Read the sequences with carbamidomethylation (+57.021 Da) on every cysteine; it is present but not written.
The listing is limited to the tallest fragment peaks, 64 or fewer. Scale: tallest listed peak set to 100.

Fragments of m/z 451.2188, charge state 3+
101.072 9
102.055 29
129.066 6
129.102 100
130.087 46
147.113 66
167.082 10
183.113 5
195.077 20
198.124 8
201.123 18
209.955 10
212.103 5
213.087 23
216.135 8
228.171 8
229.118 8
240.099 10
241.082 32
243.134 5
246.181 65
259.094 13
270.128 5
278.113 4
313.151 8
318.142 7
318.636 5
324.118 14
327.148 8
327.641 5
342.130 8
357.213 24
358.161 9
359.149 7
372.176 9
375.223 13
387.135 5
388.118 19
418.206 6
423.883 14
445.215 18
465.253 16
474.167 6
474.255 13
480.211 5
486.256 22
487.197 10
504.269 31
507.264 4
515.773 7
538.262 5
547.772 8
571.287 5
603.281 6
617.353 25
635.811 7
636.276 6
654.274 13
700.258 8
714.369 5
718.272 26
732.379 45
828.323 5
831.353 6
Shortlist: {"QEM(ox)SKDLEEVK": "99%"}
Modifications: oxidation on M3
Chemical formula: C55H94N14O23S
Bond coverage: 8 of 10
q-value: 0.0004
Observed mass: 1350.635 Da
Fragment annotation:
101.072 9 a1
102.055 29 E immonium
129.066 6 ?
129.102 100 y1-18
130.087 46 y1-17
147.113 66 y1
167.082 10 ?
183.113 5 ?
195.077 20 ?
198.124 8 int(SK-18)
201.123 18 int(DL-28)
209.955 10 ?
212.103 5 ?
213.087 23 ?
216.135 8 int(SK)
228.171 8 y2-18
229.118 8 int(DL)
240.099 10 b2-18
241.082 32 b2-17
243.134 5 int(LE)
246.181 65 y2
259.094 13 int(EE)
270.128 5 ?
278.113 4 ?
313.151 8 ?
318.142 7 ?
318.636 5 ?
324.118 14 ?
327.148 8 ?
327.641 5 ?
342.130 8 ?
357.213 24 y3-18
358.161 9 int(DLE)
359.149 7 b6-18^2
372.176 9 int(LEE)
375.223 13 y3
387.135 5 b3-18
388.118 19 b3-17
418.206 6 ?
423.883 14 ?
445.215 18 precursor-18^3
465.253 16 y8-18^2
474.167 6 b4-18
474.255 13 y8^2
480.211 5 b8-18^2
486.256 22 y4-18
487.197 10 ?
504.269 31 y4
507.264 4 ?
515.773 7 y9-64^2
538.262 5 ?
547.772 8 y9^2
571.287 5 ?
603.281 6 ?
617.353 25 y5
635.811 7 ?
636.276 6 ?
654.274 13 ?
700.258 8 ?
714.369 5 y6-18
718.272 26 b6-17
732.379 45 y6
828.323 5 ?
831.353 6 b7-17

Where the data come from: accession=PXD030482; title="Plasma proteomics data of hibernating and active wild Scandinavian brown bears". Biological source: Ursus arctos arctos. Recorded for this sample: material: blood plasma (EDTA); extract: 50K MWCO filter permeate. Digestion: trypsin. Measured on Q Exactive HF (HCD).